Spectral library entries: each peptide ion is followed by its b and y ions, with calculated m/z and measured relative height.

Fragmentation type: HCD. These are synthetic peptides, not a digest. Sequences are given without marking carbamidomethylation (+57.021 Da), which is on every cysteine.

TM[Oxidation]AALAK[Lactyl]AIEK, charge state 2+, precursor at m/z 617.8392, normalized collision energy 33
147.113 143 = y1
249.090 405 = b2
276.155 115 = y2
320.127 1000 = b3
388.205 31 = b7++
389.239 145 = y3
391.165 184 = b4
422.761 15 = y7++
460.277 206 = y4
504.249 40 = b5
567.315 27 = y10++
575.286 22 = b6
660.393 211 = y5
731.430 469 = y6
844.514 457 = y7
846.439 12 = b8
915.551 448 = y8
986.588 870 = y9
1133.623 14 = y10

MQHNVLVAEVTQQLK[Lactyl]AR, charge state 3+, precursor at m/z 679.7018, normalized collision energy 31
175.119 428 = y1
246.156 504 = y2
260.106 52 = b2
280.182 55 = y4++
305.642 13 = b5++
362.184 119 = b6++
397.165 108 = b3
408.240 72 = y6++
411.718 178 = b7++
446.272 792 = y3
447.237 149 = b8++
458.764 95 = y7++
511.208 170 = b4
511.758 148 = b9++
559.356 680 = y4
561.292 31 = b10++
572.820 12 = y9++
610.277 450 = b5
611.816 36 = b11++
675.845 7 = b12++
687.415 750 = y5
714.414 12 = y12++
723.361 474 = b6
739.875 8 = b13++
796.417 5 = b14++
815.473 597 = y6
822.429 571 = b7
893.466 264 = b8
916.521 1000 = y7
1015.589 211 = y8
1022.509 617 = b9
1121.577 119 = b10
1144.632 82 = y9
1215.669 144 = y10
1314.738 50 = y11
1350.683 34 = b12
1591.826 22 = b14

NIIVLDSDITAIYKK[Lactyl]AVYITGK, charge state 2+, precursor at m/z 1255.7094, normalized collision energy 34
147.113 284 = y1
228.134 195 = b2
341.218 115 = b3
440.287 123 = b4
581.329 50 = y5
751.435 960 = y7
755.430 81 = b7
951.551 367 = y8
1559.868 1000 = b14
1759.984 467 = b15

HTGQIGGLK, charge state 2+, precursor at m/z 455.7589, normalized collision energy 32
147.113 1000 = y1
239.114 642 = b2
244.166 191 = y5++
260.197 90 = y2
296.135 75 = b3
297.653 99 = b6++
317.218 100 = y3
374.240 357 = y4
424.194 287 = b4
487.324 135 = y5
537.278 83 = b5
594.299 11 = b6
651.321 396 = b7
672.404 832 = y7
764.405 353 = b8
773.452 949 = y8

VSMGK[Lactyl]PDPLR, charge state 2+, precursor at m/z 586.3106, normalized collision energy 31
175.119 219 = y1
187.108 192 = b2
288.203 26 = y2
299.171 32 = y5++
318.148 13 = b3
375.170 35 = b4
385.256 887 = y3
399.229 88 = y6++
427.740 7 = y7++
493.260 70 = y8++
500.283 37 = y4
536.776 4 = y9++
575.286 41 = b5
597.336 1000 = y5
672.339 14 = b6
797.452 60 = y6
854.473 437 = y7
985.514 207 = y8
1072.546 157 = y9

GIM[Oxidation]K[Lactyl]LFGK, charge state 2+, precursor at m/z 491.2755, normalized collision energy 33
147.113 960 = y1
171.113 719 = b2
204.134 601 = y2
318.148 305 = b3
351.203 1000 = y3
464.287 519 = y4
664.403 587 = y5
811.438 994 = y6

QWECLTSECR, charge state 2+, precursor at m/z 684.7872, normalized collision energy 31
175.119 461 = y1
315.145 194 = b2
326.640 48 = y5++
335.150 350 = y2
383.182 79 = y6++
444.188 218 = b3
463.197 109 = y7++
464.192 133 = y3
527.718 18 = y8++
551.224 635 = y4
652.272 1000 = y5
765.356 389 = y6
925.387 671 = y7
1054.429 884 = y8
1240.509 65 = y9

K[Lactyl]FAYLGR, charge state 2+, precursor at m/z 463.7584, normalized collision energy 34
175.119 143 = y1
232.140 86 = y2
345.224 106 = y3
348.192 107 = b2
419.229 127 = b3
508.288 248 = y4
579.325 1000 = y5
726.393 614 = y6

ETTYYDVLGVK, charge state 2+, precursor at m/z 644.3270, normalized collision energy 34
147.113 443 = y1
231.098 231 = b2
246.181 96 = y2
303.203 474 = y3
332.145 29 = b3
416.287 311 = y4
515.355 282 = y5
630.382 474 = y6
793.445 1000 = y7
956.509 417 = y8
1057.556 242 = y9

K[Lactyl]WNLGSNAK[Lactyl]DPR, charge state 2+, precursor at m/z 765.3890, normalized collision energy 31
175.119 99 = y1
272.172 1000 = y2
387.199 245 = y3
387.203 245 = b2
501.246 184 = b3
515.270 3 = y9++
587.315 43 = y4
614.330 57 = b4
658.352 22 = y5
671.351 12 = b5
758.383 21 = b6
772.395 33 = y6
859.427 73 = y7
872.426 2 = b7
916.448 297 = y8
1029.532 101 = y9
1143.575 256 = y10
1143.579 256 = b9
1258.606 19 = b10
1329.655 32 = y11